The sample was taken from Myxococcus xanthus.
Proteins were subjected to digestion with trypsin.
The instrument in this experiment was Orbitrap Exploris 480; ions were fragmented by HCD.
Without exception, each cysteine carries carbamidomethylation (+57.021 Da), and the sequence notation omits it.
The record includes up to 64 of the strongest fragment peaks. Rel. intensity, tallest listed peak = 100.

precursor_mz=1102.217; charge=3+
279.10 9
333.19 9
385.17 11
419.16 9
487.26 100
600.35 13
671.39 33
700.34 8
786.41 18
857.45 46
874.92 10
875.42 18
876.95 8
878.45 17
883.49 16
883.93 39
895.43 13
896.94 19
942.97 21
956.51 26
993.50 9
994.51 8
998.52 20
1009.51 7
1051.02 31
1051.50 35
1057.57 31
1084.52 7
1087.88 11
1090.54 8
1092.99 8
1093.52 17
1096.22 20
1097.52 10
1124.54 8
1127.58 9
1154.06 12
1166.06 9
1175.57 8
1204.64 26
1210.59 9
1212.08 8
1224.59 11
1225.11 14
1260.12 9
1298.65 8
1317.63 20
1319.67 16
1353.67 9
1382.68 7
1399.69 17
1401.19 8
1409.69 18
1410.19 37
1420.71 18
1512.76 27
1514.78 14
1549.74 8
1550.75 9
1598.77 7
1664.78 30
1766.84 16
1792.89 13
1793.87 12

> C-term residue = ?
Arginine (R).

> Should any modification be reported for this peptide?
No, nothing to report.

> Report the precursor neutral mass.
Subtract 1.00728 from the m/z and multiply the result by 3: 3303.629 Da.

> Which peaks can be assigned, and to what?
333.19: y3
487.26: y5
600.35: y6
671.39: y7
786.41: y8
857.45: y9
956.51: y10
1057.57: y11
1204.64: y12
1319.67: y13
1420.71: y14
1549.74: y15
1664.78: y16
1792.89: y17
896.94: y17^2
1154.06: y22^2
883.49: b8
998.52: b9
1127.58: b10
1298.65: b12
1399.69: b13
700.34: b13^2
1512.76: b14
878.45: b16^2
942.97: b17^2
993.50: b18^2
1051.02: b19^2
1124.54: b20^2
1224.59: b22^2
1260.12: b23^2
1317.63: b24^2
1409.69: b26^2
1382.68: b13-NH3
1166.06: b21-H2O^2
1401.19: b26-NH3^2
1096.22: prec-H2O^3
1410.19: b26^2 isotope
1550.75: y15 isotope

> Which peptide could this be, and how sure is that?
{"TLNALRVDDEGNTIKDETDFTVADAIPGSAR": 0.99}

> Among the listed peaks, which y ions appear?
y3, y5, y6, y7, y8, y9, y10, y11, y12, y13, y14, y15, y16, y17 and y22.

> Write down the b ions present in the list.
b8, b9, b10, b12, b13, b14, b16, b17, b18, b19, b20, b22, b23, b24 and b26.

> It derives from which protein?
TonB-dependent transporter Oar (oar, P38370), residues 319 to 349 (not unique: other genes encoding it, 1).